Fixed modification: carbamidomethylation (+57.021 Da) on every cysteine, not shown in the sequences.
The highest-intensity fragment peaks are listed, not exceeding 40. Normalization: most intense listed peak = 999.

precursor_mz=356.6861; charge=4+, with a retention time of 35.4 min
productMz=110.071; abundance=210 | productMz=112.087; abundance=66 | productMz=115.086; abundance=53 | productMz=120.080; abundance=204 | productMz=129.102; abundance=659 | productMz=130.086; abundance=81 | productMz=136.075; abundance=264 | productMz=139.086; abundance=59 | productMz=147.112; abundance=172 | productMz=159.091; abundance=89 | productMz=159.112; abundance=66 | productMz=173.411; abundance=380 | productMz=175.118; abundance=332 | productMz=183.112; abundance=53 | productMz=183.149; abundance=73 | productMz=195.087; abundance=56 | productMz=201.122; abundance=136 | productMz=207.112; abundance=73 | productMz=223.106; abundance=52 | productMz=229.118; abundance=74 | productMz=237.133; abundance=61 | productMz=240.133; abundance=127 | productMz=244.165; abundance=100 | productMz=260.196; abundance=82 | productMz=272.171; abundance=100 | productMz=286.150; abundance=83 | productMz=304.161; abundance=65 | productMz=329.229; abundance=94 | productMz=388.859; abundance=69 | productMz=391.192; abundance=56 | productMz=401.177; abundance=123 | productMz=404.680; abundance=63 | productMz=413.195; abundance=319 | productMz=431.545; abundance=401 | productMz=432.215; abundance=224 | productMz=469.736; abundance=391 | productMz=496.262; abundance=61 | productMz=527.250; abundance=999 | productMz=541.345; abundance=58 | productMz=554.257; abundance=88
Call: LEKDLDRYSER (very high)
Molecular formula: C60H98N18O22
Monoisotopic mass: 1422.7103 Da
Explained intensity: 41%
Bond coverage: 7 of 10
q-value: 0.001
Source protein: Lysophosphatidylcholine acyltransferase 1 (LPCAT1, Q8NF37)
Protein positions: 348-358
Taxon: Homo sapiens
Residues the ladder does not order: L1-K3, D6-R7
Labelled peaks: 112.09 (R-NH3 immonium), 136.08 (Y immonium), 175.12 (y1), 286.15 (y2-H2O), 304.16 (y2), 391.19 (y3), 404.68 (y6-NH3(2+)), 413.20 (y6(2+)), 469.74 (y7(2+)), 527.25 (y8(2+)), 554.26 (y4)

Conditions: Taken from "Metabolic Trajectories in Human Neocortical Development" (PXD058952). The sample was taken from Homo sapiens. Proteins were proteolysed with trypsin. Instrument and fragmentation method: Orbitrap Fusion, HCD.